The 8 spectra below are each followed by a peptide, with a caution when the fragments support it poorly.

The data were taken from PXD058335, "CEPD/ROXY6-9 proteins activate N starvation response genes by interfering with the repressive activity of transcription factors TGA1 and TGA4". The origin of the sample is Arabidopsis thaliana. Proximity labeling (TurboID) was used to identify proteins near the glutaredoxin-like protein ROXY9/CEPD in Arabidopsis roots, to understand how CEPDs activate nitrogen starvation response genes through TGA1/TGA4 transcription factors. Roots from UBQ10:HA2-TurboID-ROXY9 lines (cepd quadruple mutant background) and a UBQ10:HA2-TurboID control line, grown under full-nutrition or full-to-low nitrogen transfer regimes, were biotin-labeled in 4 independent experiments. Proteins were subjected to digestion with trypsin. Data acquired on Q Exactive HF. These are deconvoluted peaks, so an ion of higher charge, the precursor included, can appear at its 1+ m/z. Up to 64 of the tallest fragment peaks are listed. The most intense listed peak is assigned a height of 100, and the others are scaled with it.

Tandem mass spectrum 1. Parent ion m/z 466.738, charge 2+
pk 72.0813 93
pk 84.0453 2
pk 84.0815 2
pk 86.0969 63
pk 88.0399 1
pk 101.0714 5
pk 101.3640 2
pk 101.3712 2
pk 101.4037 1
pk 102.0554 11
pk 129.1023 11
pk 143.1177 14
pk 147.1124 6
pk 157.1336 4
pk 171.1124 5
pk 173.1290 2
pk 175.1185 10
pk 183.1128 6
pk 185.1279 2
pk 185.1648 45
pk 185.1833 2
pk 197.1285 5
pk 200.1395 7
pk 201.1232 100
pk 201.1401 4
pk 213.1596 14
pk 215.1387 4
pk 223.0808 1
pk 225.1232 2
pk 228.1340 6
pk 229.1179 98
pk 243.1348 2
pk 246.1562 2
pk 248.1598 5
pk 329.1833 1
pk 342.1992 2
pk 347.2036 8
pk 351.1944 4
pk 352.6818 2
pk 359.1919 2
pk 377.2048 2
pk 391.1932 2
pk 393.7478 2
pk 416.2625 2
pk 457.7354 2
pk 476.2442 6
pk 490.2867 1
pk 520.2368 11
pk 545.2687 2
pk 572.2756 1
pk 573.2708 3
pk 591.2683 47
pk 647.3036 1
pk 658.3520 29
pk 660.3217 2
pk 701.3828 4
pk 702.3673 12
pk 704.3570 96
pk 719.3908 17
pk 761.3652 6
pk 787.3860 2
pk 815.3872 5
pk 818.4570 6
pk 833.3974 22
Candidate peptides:
* VELS(fo)ETAR [strong, 90%]
Cleavages seen: 7 of 7
What each peak is:
mz,ion
175.1185,y(1)
246.1562,y(2)
347.2036,y(3)
476.2442,y(4)
591.2683,y(5)
704.3570,y(6)
352.6818,y(6) 2+
833.3974,y(7)
229.1179,b(2)
342.1992,b(3)
815.3872,y(7)-H2O
201.1232,a(2)
457.7354,prec-H2O 2+
215.1387,int EL-CO
225.1232,int EL-H2O
243.1348,int EL
72.0813,immonium V
84.0453,immonium E-H2O
86.0969,immonium L/I
102.0554,immonium E

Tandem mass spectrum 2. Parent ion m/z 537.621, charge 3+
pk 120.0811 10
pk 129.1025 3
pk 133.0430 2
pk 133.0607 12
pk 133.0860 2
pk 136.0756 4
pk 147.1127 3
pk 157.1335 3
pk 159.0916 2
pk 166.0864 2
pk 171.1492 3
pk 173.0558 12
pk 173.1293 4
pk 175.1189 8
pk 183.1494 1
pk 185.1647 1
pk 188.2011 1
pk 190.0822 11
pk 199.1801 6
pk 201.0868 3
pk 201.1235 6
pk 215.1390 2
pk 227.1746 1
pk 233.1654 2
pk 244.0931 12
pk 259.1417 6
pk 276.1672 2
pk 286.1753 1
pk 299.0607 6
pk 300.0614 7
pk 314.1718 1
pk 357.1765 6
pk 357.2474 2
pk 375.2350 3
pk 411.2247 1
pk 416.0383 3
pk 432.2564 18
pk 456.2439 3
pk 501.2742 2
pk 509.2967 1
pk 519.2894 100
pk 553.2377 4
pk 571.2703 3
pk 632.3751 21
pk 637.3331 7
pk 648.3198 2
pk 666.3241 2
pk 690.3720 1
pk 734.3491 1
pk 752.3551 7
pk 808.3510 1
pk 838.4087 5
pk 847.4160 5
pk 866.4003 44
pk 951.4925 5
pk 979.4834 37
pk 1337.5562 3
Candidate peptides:
* (fo)-TALSHVDNLISGVTR [moderate, 80%]
* T(fo)ALSHVDNLISGVTR [very weak, 5%]
Same sequence; the site is what is uncertain.
What each peak is for the leading candidate:
mz,ion
175.1189,y(1)
276.1672,y(2)
375.2350,y(3)
432.2564,y(4)
519.2894,y(5)
632.3751,y(6)
201.0868,b(2)
314.1718,b(3)
637.3331,b(6)
752.3551,b(7)
866.4003,b(8)
979.4834,b(9)
259.1417,y(2)-NH3
501.2742,y(5)-H2O
734.3491,b(7)-H2O
286.1753,a(3)
838.4087,a(8)
951.4925,a(9)
173.1293,int LS-CO
199.1801,int LI-CO
201.1235,int LS
227.1746,int LI
456.2439,int DNLI

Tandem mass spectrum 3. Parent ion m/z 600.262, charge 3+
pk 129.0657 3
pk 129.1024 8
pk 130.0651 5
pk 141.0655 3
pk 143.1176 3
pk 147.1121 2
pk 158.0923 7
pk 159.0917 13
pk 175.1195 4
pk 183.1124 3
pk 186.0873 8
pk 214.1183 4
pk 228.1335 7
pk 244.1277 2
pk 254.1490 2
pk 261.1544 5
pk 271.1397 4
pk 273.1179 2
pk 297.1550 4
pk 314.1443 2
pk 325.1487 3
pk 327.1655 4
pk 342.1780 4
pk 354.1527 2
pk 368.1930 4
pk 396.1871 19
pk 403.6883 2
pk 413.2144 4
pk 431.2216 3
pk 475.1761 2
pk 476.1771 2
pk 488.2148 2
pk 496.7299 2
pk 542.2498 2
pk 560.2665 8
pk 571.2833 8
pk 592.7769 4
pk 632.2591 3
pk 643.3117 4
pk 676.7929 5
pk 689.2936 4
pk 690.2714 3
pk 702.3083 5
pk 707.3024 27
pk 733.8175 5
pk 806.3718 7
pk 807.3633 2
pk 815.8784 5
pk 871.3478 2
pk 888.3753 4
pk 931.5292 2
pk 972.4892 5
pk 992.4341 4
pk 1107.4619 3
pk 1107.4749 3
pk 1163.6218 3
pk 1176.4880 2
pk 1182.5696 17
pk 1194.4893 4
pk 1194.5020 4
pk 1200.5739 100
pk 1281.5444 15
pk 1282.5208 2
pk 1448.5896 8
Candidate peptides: unknown

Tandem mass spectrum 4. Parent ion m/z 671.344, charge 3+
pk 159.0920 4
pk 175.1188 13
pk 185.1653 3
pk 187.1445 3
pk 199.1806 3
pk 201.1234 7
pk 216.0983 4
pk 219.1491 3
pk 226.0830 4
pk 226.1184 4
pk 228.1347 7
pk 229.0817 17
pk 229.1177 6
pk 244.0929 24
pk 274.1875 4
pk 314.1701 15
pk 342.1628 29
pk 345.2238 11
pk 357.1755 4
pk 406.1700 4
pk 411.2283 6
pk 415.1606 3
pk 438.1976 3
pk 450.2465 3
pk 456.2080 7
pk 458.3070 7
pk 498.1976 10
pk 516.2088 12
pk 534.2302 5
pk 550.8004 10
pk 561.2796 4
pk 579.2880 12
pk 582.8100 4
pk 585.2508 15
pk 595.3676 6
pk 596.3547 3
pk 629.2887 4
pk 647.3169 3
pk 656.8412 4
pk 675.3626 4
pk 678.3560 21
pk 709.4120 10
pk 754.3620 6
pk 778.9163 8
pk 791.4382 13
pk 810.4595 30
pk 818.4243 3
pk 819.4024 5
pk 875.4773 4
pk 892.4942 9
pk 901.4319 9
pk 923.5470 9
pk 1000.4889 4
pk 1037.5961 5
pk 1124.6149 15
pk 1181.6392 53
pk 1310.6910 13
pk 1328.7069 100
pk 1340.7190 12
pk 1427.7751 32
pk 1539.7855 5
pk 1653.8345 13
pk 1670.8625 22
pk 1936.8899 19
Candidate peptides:
* (fo)-EALNEVFGSNITNHLAVR [strong, 90%]
Cleavages seen: 16 of 17
What each peak is:
mz,ion
175.1188,y(1)
274.1875,y(2)
345.2238,y(3)
458.3070,y(4)
595.3676,y(5)
709.4120,y(6)
810.4595,y(7)
923.5470,y(8)
1037.5961,y(9)
1124.6149,y(10)
1181.6392,y(11)
1328.7069,y(12)
1427.7751,y(13)
778.9163,y(14) 2+
1670.8625,y(15)
229.0817,b(2)
342.1628,b(3)
456.2080,b(4)
585.2508,b(5)
582.8100,y(11)-NH3 2+
1310.6910,y(12)-H2O
1539.7855,y(14)-NH3
1653.8345,y(15)-NH3
438.1976,b(4)-H2O
314.1701,a(3)
201.1234,int EV-CO
216.0983,int TN
226.0830,int NE-H2O
228.1347,int LN
229.1177,int EV
244.0929,int NE
357.1755,int LNE
406.1700,int FGSN

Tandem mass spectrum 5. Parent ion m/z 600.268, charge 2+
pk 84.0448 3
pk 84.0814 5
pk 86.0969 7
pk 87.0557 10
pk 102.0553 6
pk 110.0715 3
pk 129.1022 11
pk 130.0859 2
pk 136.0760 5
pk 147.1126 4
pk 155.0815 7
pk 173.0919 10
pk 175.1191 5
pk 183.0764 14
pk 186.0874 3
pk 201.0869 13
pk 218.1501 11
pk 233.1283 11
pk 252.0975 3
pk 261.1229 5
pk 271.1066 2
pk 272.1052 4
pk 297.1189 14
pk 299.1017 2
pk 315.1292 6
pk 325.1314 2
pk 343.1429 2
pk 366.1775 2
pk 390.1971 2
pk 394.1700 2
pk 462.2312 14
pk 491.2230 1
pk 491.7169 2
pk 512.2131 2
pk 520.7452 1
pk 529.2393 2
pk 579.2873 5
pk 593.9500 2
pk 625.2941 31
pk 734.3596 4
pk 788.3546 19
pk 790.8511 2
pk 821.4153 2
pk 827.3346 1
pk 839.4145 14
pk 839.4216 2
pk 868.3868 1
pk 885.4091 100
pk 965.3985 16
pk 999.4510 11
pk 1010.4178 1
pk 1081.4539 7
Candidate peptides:
* EANPYYS(fo)TAR [weak, 55%]
* EANPYYST(fo)AR [very weak, 35%]
Same sequence; the site is what is uncertain.
What each peak is for the leading candidate:
mz,ion
175.1191,y(1)
462.2312,y(4)
625.2941,y(5)
788.3546,y(6)
885.4091,y(7)
999.4510,y(8)
201.0869,b(2)
315.1292,b(3)
868.3868,y(7)-NH3
491.2230,y(8)-H2O 2+
491.7169,y(8)-NH3 2+
183.0764,b(2)-H2O
297.1189,b(3)-H2O
394.1700,b(4)-H2O
102.0553,a(1)
173.0919,a(2)
186.0874,int AN
233.1283,int PY-CO
261.1229,int PY
84.0448,immonium E-H2O
87.0557,immonium N
136.0760,immonium Y

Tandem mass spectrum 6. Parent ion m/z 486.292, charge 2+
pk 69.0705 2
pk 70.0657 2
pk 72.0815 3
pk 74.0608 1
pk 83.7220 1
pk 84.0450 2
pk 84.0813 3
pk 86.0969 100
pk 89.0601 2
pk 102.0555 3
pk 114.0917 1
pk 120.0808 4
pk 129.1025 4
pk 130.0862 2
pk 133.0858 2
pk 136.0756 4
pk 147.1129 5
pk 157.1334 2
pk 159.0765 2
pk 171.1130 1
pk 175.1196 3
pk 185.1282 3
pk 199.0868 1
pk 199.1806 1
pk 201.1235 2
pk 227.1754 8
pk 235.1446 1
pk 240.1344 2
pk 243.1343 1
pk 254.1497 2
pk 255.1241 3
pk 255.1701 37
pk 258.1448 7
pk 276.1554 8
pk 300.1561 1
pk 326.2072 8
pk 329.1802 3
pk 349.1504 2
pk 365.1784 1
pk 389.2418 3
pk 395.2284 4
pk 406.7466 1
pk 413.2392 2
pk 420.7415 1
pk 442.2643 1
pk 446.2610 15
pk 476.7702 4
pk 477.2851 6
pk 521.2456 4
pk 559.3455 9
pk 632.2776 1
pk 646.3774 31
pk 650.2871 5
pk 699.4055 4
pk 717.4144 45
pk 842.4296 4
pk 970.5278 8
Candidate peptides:
* (fo)-IIASIGLEK [moderate, 80%]
* another sequence or form [very weak, 20%]
What each peak is:
mz,ion
147.1129,y(1)
276.1554,y(2)
389.2418,y(3)
446.2610,y(4)
559.3455,y(5)
646.3774,y(6)
717.4144,y(7)
255.1701,b(2)
326.2072,b(3)
413.2392,b(4)
129.1025,y(1)-H2O
130.0862,y(1)-NH3
258.1448,y(2)-H2O
699.4055,y(7)-H2O
406.7466,y(8)-H2O 2+
395.2284,b(4)-H2O
114.0917,a(1)
227.1754,a(2)
477.2851,prec-H2O 2+
157.1334,int IA-CO
159.0765,int AS
171.1130,int IG
185.1282,int IA
201.1235,int SI
243.1343,int LE
300.1561,int GLE
329.1802,int ASIG
84.0450,immonium E-H2O
84.0813,immonium K-NH3
86.0969,immonium L/I
102.0555,immonium E

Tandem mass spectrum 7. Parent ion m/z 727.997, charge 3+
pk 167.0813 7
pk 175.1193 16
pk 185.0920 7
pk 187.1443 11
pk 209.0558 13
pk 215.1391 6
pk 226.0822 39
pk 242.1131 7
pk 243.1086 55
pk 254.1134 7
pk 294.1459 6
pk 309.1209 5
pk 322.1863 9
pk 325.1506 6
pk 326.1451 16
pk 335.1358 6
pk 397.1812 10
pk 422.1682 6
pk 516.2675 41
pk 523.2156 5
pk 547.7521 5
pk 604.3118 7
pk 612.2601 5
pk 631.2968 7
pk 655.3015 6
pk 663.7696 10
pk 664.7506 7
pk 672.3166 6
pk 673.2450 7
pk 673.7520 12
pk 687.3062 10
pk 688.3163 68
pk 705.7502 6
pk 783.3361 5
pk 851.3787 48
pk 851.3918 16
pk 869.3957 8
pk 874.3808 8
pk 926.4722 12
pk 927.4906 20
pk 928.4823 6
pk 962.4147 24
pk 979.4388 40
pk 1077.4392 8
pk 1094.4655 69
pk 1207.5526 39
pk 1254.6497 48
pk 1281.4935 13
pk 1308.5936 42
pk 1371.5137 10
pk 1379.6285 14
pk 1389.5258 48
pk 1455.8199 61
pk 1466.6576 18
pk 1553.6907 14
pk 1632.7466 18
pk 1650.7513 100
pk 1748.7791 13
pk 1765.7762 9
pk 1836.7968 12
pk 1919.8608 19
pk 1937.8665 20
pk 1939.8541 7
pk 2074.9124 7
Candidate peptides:
* NQTTSPSSATLDQYGDGHFR [moderate, 75%]
* another sequence or form [very weak, 25%]
What each peak is:
mz,ion
175.1193,y(1)
322.1863,y(2)
516.2675,y(4)
631.2968,y(5)
688.3163,y(6)
851.3787,y(7)
979.4388,y(8)
1094.4655,y(9)
1207.5526,y(10)
1308.5936,y(11)
1379.6285,y(12)
1466.6576,y(13)
1553.6907,y(14)
1650.7513,y(15)
869.3957,y(16) 2+
1939.8541,y(18)
243.1086,b(2)
874.3808,b(9)
962.4147,y(8)-NH3
1077.4392,y(9)-NH3
1632.7466,y(15)-H2O
226.0822,b(2)-NH3
326.1451,b(3)-H2O
612.2601,b(6)-NH3
167.0813,int SP-H2O
185.0920,int SP
187.1443,int TL-CO
215.1391,int TL

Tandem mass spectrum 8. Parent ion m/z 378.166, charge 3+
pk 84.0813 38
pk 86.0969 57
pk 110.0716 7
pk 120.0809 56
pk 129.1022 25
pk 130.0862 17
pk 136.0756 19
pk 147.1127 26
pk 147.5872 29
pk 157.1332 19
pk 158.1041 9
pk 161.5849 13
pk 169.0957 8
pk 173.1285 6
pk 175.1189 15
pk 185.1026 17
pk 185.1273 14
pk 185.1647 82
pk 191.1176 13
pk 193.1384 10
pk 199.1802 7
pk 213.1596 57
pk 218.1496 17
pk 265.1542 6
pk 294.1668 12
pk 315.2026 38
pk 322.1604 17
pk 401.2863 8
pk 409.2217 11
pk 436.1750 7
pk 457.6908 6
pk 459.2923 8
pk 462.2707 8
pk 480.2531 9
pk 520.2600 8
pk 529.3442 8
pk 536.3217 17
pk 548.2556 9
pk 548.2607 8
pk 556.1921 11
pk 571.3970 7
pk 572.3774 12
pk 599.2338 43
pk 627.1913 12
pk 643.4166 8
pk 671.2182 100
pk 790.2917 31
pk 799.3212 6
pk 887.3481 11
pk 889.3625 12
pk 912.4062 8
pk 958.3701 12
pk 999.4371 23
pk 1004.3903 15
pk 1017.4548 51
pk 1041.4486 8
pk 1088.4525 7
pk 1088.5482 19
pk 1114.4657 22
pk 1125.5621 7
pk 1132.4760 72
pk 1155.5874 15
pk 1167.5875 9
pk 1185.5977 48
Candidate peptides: no reliable match